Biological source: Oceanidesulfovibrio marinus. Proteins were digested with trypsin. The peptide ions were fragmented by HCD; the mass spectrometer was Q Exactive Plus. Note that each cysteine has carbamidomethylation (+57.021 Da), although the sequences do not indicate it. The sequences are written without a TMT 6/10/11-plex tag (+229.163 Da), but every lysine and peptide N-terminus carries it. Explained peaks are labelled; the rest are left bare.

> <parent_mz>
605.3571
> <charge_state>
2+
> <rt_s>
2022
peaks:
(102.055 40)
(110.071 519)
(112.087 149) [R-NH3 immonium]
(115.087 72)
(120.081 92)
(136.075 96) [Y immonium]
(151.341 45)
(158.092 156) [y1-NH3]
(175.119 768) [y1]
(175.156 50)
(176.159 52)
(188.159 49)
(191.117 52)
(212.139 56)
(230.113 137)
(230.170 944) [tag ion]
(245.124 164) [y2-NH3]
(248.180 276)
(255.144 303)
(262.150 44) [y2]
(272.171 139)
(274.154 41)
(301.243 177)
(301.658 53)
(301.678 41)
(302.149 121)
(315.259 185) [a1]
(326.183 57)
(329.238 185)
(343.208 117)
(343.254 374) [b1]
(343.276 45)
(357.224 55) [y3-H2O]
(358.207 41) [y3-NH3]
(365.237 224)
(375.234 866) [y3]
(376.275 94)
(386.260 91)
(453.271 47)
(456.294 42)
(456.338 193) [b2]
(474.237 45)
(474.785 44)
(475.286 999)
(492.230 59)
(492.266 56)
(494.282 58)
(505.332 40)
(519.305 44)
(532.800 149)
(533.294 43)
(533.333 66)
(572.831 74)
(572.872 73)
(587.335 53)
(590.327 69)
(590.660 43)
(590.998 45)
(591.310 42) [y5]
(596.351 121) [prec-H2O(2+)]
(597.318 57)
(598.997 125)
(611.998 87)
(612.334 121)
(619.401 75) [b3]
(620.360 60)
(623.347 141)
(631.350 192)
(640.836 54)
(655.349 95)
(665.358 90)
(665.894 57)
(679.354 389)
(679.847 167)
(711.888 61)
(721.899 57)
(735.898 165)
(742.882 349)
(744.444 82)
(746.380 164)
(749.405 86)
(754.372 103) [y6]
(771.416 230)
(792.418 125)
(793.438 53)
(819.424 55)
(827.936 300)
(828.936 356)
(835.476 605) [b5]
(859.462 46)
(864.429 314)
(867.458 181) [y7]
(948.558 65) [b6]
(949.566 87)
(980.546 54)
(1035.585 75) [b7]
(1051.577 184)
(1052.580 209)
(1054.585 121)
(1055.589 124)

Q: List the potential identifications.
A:
1. IIYTDISR: firm, 98%

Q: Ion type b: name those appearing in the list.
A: b1, b2, b3, b5, b6 and b7.

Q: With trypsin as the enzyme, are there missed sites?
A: No, none.